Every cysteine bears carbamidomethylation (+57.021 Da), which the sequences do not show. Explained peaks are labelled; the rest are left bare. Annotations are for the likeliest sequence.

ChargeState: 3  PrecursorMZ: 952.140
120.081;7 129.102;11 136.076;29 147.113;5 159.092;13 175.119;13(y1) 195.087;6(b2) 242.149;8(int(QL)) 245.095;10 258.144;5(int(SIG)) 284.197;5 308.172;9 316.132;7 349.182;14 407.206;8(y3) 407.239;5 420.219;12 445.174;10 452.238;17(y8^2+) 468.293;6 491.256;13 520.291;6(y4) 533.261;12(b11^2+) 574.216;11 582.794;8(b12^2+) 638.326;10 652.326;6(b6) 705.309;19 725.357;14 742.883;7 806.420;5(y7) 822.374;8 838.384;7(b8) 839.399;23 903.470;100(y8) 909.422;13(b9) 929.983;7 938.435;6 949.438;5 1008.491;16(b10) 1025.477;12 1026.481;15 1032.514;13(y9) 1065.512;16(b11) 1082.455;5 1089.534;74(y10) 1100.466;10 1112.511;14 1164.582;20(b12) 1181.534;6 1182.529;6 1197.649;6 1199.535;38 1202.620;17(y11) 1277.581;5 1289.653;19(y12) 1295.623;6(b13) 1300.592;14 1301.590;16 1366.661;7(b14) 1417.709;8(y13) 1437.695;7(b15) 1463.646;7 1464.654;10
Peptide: GHMVNLGEAVGVMAAQSIGEPGTQLTMR
Estimated confidence: near certain
Close rivals: none close
Chemical formula: C119H200N36O39S3 | Calculated mass: 2853.3936 Da

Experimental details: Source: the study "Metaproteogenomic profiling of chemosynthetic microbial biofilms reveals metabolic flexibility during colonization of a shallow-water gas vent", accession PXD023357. Experimental condition: organism: microbial mat metagenome (Epsilon- and Gammaproteobacteria); material: filamentous microbial biofilm; setting: shallow-water marine gas vent, about 3 m depth; extract: total protein, Laemmli buffer and urea, in-gel trypsin digest; method: label-free nanoLC-MS/MS, C18, Q Exactive HF, data-dependent acquisition. The protease here was trypsin.